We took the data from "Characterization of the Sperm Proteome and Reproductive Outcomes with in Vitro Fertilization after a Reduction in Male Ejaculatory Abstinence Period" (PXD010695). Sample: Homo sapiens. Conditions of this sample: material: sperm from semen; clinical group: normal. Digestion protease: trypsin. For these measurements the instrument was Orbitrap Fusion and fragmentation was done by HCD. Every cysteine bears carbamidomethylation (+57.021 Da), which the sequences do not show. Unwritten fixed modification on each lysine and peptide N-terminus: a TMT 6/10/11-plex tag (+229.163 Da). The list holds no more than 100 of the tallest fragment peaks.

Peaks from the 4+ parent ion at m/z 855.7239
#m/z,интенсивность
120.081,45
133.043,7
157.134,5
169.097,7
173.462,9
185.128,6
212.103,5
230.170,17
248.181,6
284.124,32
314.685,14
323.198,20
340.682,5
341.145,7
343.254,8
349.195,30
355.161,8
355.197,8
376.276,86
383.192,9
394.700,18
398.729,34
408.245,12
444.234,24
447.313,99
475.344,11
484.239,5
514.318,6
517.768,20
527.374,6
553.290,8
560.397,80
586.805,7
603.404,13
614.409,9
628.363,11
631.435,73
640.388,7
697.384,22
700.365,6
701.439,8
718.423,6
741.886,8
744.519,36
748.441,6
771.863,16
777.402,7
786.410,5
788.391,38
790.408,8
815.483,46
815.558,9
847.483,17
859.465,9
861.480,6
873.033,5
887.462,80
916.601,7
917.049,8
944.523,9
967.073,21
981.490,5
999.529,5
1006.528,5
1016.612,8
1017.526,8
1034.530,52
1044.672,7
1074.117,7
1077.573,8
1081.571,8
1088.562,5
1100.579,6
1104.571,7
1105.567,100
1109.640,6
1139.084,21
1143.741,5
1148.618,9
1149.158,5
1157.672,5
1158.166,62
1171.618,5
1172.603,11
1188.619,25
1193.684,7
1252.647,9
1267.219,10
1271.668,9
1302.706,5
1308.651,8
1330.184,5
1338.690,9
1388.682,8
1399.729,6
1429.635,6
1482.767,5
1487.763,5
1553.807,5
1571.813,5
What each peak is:
120.081	imm(F)
133.043	imm(C(cam))
157.134	internal-AL-28
169.097	internal-AP
185.128	internal-AL
230.170	cleaved tag
284.124	internal-PAD
343.254	b1
355.161	internal-APAD
376.276	y1
383.192	internal-PADV
447.313	y2
484.239	internal-PADVT
514.318	b3
560.397	y3
614.409	y4-17
628.363	b4
631.435	y4
744.519	y5
788.391	b5
815.558	y6
859.465	a6
873.033	y12^2
887.462	b6
916.601	y7
967.073	y14^2
1006.528	a7
1016.612	y15^2
1034.530	b7
1074.117	y16^2
1077.573	a8
1081.571	b16^2
1105.567	b8
1109.640	y17^2
1139.084	b17^2
1143.741	y9
1149.158	y18-18^2
1158.166	y18^2
1188.619	b18^2
1193.684	y19^2
1252.647	b19^2
1267.219	y20^2
1330.184	b21-17^2
1338.690	b21^2
1388.682	b11
1487.763	b12
Proposed peptide: LGNNCVFAPADVTSEKDVQTALALAK
P(correct): 0.99
Lower-ranked matches: -
Mods: only the fixed ones | Formula: C142[13C]12H254N35[15N]3O46S | Precursor error: -2.2 ppm | Explained intensity: 66% | Bond coverage: 22 of 25 | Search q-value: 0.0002 | Protein match: 3-hydroxyacyl-CoA dehydrogenase type-2 (HSD17B10, Q99714) | Protein positions: 54-79 | Protein's organism: Homo sapiens